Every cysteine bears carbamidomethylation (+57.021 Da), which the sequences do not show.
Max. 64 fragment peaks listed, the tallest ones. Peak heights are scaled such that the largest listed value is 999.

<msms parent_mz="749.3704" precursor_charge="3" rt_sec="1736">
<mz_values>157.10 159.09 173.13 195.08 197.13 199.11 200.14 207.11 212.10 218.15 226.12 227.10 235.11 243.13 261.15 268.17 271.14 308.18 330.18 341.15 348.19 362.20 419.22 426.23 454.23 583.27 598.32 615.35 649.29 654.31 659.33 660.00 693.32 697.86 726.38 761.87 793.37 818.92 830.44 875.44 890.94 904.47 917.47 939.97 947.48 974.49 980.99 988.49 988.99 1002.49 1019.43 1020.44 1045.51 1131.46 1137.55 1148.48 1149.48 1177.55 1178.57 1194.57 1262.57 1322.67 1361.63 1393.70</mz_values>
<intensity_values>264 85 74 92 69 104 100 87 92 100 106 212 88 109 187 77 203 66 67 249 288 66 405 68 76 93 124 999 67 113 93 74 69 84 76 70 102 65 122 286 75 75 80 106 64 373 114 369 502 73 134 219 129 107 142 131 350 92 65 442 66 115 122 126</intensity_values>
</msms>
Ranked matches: unknown
Measured neutral mass: 2245.089 Da

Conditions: Source organism: Flavobacterium johnsoniae UW101. Recorded for this sample: strain: UW101; extract: SDS-PAGE gel bands, trypsin digest. Digested with trypsin. The spectra were recorded on Orbitrap Fusion Lumos.